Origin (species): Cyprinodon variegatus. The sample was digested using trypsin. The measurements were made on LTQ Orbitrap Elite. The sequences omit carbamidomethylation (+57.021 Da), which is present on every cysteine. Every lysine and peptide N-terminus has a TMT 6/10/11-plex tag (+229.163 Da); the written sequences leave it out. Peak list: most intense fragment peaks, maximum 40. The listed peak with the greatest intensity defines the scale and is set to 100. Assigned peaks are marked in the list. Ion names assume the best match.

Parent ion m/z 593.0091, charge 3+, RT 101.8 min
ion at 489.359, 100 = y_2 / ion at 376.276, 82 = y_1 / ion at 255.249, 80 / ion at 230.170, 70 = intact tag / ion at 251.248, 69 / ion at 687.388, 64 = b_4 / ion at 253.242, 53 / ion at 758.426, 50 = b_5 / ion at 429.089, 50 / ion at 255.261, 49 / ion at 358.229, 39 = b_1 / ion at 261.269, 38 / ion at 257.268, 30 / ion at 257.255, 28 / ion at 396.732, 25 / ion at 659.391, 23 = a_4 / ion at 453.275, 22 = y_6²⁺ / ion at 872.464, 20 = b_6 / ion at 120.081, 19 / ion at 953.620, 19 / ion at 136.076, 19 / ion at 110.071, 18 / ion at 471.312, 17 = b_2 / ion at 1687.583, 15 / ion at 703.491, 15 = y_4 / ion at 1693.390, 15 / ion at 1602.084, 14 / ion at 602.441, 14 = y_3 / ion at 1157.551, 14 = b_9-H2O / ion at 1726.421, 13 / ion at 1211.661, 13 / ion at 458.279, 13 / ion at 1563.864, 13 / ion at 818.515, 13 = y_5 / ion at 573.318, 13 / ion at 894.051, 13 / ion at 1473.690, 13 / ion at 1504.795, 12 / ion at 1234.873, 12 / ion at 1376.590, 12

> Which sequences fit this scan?
- QLSEANSDTILK, almost certain

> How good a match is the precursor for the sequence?
Computed m/z 593.0084, giving +1.1 ppm error.

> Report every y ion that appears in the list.
y1, y2, y3, y4, y5 and y6.

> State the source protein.
ATP synthase F(0) complex subunit e, mitochondrial (A0A3Q2D0U3), residues 60 to 71.

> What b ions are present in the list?
b1, b2, b4, b5 and b6.